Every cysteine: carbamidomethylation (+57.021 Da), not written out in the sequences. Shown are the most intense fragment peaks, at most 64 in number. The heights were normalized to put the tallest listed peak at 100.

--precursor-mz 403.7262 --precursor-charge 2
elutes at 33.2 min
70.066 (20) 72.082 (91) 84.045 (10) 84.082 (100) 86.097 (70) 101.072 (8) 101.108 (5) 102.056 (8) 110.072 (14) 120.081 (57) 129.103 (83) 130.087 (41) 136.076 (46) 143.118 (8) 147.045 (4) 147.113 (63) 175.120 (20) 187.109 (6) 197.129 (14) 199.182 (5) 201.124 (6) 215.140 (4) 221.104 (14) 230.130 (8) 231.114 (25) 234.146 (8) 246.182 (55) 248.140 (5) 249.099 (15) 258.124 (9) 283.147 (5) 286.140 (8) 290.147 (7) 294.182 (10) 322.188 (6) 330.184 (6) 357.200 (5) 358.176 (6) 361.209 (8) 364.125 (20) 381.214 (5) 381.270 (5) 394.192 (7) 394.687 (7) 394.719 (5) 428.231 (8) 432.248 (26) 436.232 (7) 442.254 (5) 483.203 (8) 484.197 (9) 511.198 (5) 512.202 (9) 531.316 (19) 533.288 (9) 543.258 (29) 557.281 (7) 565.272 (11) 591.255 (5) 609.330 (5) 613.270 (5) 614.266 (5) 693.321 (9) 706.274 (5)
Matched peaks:
- y1 +K, 147.113
- y2 +V, 246.182
- y3 +D, 361.209
- y4 +A, 432.248
- y5 +V, 531.316
- y1-18, 129.103
- y1-17, 130.087
- b2-18, 258.124
- b3-17, 358.176
- b4-18, 428.231
- b5-18, 543.258
- a1, 101.072
- a2, 248.140
- prec-18^2+, 394.719
- int VAD, 286.140
- V immonium, 72.082
- Q-17 immonium, 84.045
- K-17 immonium, 84.082
- K immonium, 101.108
- F immonium, 120.081
Sequences that fit: {"QFVADVK": 0.99}
Molecular formula: C37H59N9O11
Precursor mass error: +5.5 ppm
Explained intensity: 57%
Bonds covered: 5 of 6
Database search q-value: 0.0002
Organism: Homo sapiens
Observed mass: 805.438 Da
Order not fixed by the main ion series: Q1-F2

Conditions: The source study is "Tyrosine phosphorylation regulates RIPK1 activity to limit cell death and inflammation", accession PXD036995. Biological source: Homo sapiens. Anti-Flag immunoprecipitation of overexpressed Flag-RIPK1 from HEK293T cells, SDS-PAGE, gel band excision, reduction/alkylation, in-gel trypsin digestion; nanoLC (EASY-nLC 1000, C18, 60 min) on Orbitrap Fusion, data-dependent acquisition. Conditions of this sample: strain: HEK293T; material: cells; genotype: overexpression of Flag-tagged human RIPK1; treatment: anti-Flag pull-down of Flag-RIPK1; extract: anti-Flag immunoprecipitate, in-gel tryptic digest. Cleaved with trypsin. MS instrument: Orbitrap Fusion | fragmentation: HCD.